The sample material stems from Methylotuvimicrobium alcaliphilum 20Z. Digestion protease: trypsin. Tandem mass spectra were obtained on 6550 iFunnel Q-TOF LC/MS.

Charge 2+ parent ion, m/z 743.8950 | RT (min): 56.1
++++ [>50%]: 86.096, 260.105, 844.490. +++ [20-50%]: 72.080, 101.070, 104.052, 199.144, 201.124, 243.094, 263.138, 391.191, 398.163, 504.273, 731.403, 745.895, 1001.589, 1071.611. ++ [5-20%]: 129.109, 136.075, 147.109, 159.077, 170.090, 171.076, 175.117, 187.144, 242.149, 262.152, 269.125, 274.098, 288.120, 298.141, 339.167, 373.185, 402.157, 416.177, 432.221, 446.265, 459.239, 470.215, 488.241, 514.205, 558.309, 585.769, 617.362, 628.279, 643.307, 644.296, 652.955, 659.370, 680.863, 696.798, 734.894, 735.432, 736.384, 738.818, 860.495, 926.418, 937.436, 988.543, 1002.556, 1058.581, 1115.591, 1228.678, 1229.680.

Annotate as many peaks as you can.
  86.096 imm(L/I)
  844.490 y7
  391.191 y3
  504.273 y4
  101.070 a2
  731.403 y6
  1071.611 y9
  398.163 b5-H2O
  734.894 precursor-H2O++
  288.120 TGE internal
  373.185 y3-H2O
  262.152 y2
  269.125 b4-H2O
  416.177 b5
  643.307 b7
  617.362 y5
  175.117 y1

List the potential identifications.
GATGENLLNLLESR
Certainty: 0.99

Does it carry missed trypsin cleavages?
There are none.

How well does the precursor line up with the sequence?
theoretical_mz=743.8966; error=-2.2 ppm.